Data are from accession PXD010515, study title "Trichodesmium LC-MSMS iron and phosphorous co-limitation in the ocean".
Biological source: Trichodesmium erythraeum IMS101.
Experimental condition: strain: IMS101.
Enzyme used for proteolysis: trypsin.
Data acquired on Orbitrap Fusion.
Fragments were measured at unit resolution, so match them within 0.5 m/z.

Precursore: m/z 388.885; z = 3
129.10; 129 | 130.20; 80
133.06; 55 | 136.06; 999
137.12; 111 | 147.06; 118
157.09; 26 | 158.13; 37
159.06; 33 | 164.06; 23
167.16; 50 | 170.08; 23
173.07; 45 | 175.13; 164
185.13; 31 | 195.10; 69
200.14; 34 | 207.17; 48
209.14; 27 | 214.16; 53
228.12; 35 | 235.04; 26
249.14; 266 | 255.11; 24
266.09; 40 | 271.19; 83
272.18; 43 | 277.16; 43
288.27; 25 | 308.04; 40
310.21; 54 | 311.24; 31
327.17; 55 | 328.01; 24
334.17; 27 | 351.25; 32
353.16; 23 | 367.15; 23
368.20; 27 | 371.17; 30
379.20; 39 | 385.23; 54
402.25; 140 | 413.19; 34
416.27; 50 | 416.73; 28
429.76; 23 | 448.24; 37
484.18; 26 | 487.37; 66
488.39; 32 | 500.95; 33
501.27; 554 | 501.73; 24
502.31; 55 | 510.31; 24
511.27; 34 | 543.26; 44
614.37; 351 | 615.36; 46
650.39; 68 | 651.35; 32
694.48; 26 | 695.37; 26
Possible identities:
#1 YLGHAISLYK - 0.99
Modifications: none; Formula: C56H85N13O14; Calculated mass: 1163.6339 Da; Share of listed intensity explained: 45%; Backbone bonds with an ion: 7 of 9; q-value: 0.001; Protein match: Uncharacterized protein (Tery_2748, Q110Z3); Neutral mass: 1163.633 Da; Order taken from the database: A5-I6, S7-L8
Peak identities:
129.10; 129 y_1-H2O | 130.20; 80 ?
133.06; 55 ? | 136.06; 999 Imm-Y
137.12; 111 ? | 147.06; 118 y_1
157.09; 26 ? | 158.13; 37 ?
159.06; 33 ? | 164.06; 23 ?
167.16; 50 ? | 170.08; 23 ?
173.07; 45 ? | 175.13; 164 ?
185.13; 31 ? | 195.10; 69 ?
200.14; 34 ? | 207.17; 48 ?
209.14; 27 ? | 214.16; 53 ?
228.12; 35 ? | 235.04; 26 ?
249.14; 266 a_2 | 255.11; 24 ?
266.09; 40 ? | 271.19; 83 ?
272.18; 43 ? | 277.16; 43 b_2
288.27; 25 ? | 308.04; 40 ?
310.21; 54 y_2 | 311.24; 31 ?
327.17; 55 ? | 328.01; 24 ?
334.17; 27 b_3 | 351.25; 32 ?
353.16; 23 ? | 367.15; 23 ?
368.20; 27 ? | 371.17; 30 ?
379.20; 39 ? | 385.23; 54 ?
402.25; 140 ? | 413.19; 34 ?
416.27; 50 ? | 416.73; 28 ?
429.76; 23 ? | 448.24; 37 ?
484.18; 26 ? | 487.37; 66 ?
488.39; 32 ? | 500.95; 33 ?
501.27; 554 y_9++ | 501.73; 24 ?
502.31; 55 ? | 510.31; 24 y_4
511.27; 34 ? | 543.26; 44 ?
614.37; 351 ? | 615.36; 46 ?
650.39; 68 ? | 651.35; 32 ?
694.48; 26 y_6 | 695.37; 26 ?